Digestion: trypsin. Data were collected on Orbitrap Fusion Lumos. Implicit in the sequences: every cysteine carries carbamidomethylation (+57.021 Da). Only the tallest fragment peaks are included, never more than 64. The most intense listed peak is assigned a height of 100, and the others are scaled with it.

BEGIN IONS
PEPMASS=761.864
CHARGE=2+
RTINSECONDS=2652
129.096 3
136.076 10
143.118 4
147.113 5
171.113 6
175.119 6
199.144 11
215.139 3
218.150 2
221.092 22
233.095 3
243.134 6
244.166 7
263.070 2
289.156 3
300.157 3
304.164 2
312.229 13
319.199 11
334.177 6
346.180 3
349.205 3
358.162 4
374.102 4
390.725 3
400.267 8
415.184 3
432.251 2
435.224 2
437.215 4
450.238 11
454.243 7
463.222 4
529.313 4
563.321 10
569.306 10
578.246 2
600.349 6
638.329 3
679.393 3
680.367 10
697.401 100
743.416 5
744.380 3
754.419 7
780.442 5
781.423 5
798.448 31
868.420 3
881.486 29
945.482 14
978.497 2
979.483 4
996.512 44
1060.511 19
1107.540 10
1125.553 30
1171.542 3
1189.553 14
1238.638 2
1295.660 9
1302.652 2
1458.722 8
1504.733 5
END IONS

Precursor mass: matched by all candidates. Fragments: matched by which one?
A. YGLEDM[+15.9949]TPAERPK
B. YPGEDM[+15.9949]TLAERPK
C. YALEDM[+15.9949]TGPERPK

A, that is, YGLEDM[+15.9949]TPAERPK.

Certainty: 0.99
Annotation:
ion	m/z
y1	147.113
y2	244.166
y3	400.267
y4	529.313
y5	600.349
y6	697.401
y6^2	349.205
y7	798.448
y8	945.482
y9	1060.511
y10	1189.553
y11	1302.652
b2	221.092
b3	334.177
b4	463.222
b5	578.246
y6-18	679.393
y6-17	680.367
y7-18	780.442
y7-17	781.423
y7-18^2	390.725
y8-64	881.486
y9-64	996.512
y10-64	1125.553
y10-18	1171.542
y11-64	1238.638
y12-64	1295.660
a4	435.224
GL-28 internal	143.118
GL internal	171.113
LE-28 internal	215.139
LE internal	243.134
DM[+15.9949] internal	263.070
GLE internal	300.157
LED internal	358.162
GLED internal	415.184
PAER internal	454.243
immonium Y	136.076